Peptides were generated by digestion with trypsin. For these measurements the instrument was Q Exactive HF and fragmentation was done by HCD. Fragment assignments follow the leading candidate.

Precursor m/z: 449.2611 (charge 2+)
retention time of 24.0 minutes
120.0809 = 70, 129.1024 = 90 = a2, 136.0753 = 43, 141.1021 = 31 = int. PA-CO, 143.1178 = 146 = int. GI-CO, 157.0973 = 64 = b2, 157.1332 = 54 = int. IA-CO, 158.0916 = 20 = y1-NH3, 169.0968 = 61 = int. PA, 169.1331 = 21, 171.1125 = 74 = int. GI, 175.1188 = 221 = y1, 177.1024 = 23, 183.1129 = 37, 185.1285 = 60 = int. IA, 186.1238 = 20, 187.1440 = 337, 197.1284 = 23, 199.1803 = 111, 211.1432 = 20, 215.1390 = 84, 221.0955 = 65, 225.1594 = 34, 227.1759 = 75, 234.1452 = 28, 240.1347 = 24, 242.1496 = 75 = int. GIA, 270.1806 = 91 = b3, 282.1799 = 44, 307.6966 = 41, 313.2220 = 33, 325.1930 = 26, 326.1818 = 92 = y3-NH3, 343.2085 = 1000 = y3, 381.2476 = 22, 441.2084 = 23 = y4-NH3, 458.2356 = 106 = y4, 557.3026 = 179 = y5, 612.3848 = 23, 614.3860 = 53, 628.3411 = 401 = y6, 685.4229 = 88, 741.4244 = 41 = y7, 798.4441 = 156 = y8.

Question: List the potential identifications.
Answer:
1) VGIAVDPAR 99%

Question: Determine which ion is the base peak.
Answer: The ion y3 gives the peak at m/z 343.2085; it corresponds to the last 3 residues (PAR), charge 1+.

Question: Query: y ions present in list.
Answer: y1, y3, y4, y5, y6, y7 and y8.

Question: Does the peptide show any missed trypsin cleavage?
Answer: No.